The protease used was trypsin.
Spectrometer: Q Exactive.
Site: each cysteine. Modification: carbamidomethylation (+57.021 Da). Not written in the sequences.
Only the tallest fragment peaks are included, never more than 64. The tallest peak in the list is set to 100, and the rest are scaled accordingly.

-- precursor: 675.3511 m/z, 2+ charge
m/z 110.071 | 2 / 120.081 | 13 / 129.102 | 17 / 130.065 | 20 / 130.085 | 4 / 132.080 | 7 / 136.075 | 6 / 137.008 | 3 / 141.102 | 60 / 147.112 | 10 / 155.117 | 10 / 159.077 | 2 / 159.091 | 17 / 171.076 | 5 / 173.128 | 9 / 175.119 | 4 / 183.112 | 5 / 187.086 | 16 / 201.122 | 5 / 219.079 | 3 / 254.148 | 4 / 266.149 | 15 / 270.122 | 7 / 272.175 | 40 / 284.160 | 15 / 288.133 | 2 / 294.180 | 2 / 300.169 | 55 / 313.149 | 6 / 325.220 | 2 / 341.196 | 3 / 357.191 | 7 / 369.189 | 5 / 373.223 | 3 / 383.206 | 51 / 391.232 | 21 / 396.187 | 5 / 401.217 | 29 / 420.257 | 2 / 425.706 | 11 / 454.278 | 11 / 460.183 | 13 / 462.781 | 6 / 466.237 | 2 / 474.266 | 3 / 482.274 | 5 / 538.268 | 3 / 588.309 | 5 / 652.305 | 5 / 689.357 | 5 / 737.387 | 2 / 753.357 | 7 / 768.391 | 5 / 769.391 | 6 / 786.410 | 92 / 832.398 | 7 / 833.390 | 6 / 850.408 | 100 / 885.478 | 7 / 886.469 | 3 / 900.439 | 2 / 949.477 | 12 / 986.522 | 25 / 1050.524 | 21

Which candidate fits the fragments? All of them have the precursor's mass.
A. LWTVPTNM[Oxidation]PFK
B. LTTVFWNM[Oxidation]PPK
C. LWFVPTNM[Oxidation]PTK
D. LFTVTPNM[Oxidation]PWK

A, peptide LWTVPTNM[Oxidation]PFK. Number of matched b and y ions: 12 for A, 1 for B, 3 for C and 1 for D.

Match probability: 99%
Fragment annotation:
| m/z | ion |
|---|---|
| 120.081 | immonium F |
| 129.102 | y1-H2O |
| 130.085 | y1-NH3 |
| 147.112 | y1 |
| 159.091 | immonium W |
| 173.128 | int(TV-CO) |
| 183.112 | int(TV-H2O) |
| 201.122 | int(TV) |
| 270.122 | int(WT-H2O) |
| 272.175 | a2 |
| 288.133 | int(WT) |
| 294.180 | y2 |
| 300.169 | b2 |
| 313.149 | int(PTN) |
| 373.223 | a3 |
| 383.206 | b3-H2O |
| 391.232 | y3 |
| 401.217 | b3 |
| 425.706 | y7 2+ |
| 460.183 | int(PTNM[Oxidation]) |
| 466.237 | y8-H2O 2+ |
| 474.266 | y4-CH4SO |
| 482.274 | b4-H2O |
| 538.268 | y4 |
| 588.309 | y5-CH4SO |
| 652.305 | y5 |
| 689.357 | y6-CH4SO |
| 753.357 | y6 |
| 786.410 | y7-CH4SO |
| 832.398 | y7-H2O |
| 833.390 | y7-NH3 |
| 850.408 | y7 |
| 885.478 | y8-CH4SO |
| 949.477 | y8 |
| 986.522 | y9-CH4SO |
| 1050.524 | y9 |